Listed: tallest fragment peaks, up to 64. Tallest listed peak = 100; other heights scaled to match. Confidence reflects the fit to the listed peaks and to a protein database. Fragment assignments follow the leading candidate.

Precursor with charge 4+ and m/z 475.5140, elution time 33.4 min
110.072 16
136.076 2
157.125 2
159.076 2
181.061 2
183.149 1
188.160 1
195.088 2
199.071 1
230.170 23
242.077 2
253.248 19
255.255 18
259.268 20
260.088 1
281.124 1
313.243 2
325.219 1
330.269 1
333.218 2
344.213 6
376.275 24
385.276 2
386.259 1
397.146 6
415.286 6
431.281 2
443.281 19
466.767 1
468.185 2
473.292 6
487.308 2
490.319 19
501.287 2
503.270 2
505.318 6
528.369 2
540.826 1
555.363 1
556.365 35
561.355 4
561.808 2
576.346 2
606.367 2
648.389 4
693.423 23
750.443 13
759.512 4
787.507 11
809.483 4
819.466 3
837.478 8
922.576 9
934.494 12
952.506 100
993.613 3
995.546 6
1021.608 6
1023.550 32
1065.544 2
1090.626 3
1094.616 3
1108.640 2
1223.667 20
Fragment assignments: 952.506 b7, 556.365 b3, 1023.550 b8, 376.275 y1, 230.170 tag ion, 693.423 b4, 443.281 b2, 490.319 y2, 110.072 immonium H, 750.443 b5, 934.494 b7-H2O, 837.478 b6, 397.146 int(HGSD), 995.546 a8, 473.292 y2-NH3, 415.286 a2, 344.213 b1, 648.389 y4, 561.355 y3, 809.483 a6, 819.466 b6-H2O, 503.270 b8-H2O^2, 528.369 a3, 159.076 int(SA), 195.088 int(HG), 561.808 b9^2, 242.077 int(GSD-H2O), 260.088 int(GSD)
Top hit: [TMT6plex]-NVIHGSDAVESANK[TMT6plex]
Posterior probability: 99%
PTMs: a TMT 6/10/11-plex tag on the N-terminus and a TMT 6/10/11-plex tag on K14
Monoisotopic mass: 1898.0263 Da
Backbone bonds with an ion: 13 of 13
Measured neutral mass: 1898.027 Da
Stretches of unproven order: none
Looks chimeric with: [TMT6plex]-AK[TMT6plex]EYASDATEK[TMT6plex]/4 at m/z 475.77, with 505.318 y2, 606.367 y3, 787.507 b3, 1021.608 b5, 1108.640 b6, 1223.667 b7

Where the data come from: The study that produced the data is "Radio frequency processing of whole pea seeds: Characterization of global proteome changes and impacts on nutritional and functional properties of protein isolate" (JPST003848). Organism of origin: Lathyrus oleraceus subsp. oleraceus. Sample conditions: material: seed protein isolate. For digestion, trypsin was used. Measured on Q Exactive.